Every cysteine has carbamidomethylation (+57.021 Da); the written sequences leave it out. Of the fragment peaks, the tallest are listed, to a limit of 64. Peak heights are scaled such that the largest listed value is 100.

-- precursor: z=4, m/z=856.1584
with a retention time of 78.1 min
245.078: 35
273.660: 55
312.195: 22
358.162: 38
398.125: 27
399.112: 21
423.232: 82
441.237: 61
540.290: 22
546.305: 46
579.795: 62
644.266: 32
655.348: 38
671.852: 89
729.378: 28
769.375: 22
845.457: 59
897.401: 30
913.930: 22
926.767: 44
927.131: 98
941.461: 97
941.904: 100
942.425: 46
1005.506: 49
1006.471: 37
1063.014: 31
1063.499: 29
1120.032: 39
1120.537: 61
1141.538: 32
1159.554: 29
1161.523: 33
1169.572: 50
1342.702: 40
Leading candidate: LDENGDPTLEVNDKGGYFDLAPTDLADNTRR [90%]
Modifications: none | Calculated mass: 3420.6070 Da | Matched intensity: 59% | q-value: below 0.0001 | From protein: Glutamine synthetase (glnA, A0A0H2UNQ5) | Residues: 141-171 | Taxon: Streptococcus pneumoniae | Order taken from the database: L1-E3, N4-E10, G15-F18, L20-A21, P22-D24, L25-D27, N28-R31
Explained peaks:
- y4, 546.31
- y4(2+), 273.66
- y7, 845.46
- y7(2+), 423.23
- y10(2+), 579.80
- y12, 1342.70
- y12(2+), 671.85
- y13(2+), 729.38
- y17(2+), 941.46
- y18(2+), 1005.51
- y19(2+), 1063.01
- y20(2+), 1120.03
- y21(2+), 1169.57
- b3, 358.16
- y10-17, 1141.54
- internal DE, 245.08
- internal PTLE, 441.24
- y20(2+)+i, 1120.54

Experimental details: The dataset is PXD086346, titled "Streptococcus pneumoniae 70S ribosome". Sample source (organism): Streptococcus pneumoniae TIGR4. Digestion of the proteins employed trypsin. Mass spectrometer used: Q Exactive HF.